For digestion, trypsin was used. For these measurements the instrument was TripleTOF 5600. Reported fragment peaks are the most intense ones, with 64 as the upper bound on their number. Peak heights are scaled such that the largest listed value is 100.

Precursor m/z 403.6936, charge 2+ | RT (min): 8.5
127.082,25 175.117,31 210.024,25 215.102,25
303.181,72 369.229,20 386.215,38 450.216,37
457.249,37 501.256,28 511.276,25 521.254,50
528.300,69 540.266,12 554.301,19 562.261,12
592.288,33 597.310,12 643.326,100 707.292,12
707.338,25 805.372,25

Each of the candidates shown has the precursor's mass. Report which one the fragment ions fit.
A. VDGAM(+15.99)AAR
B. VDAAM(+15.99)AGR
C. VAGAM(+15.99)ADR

B

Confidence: almost certain
Ion assignments:
| m/z | ion |
|---|---|
| 175.117 | y1 |
| 303.181 | y3 |
| 450.216 | y4 |
| 521.254 | y5 |
| 592.288 | y6 |
| 215.102 | b2 |
| 386.215 | y4-CH4SO |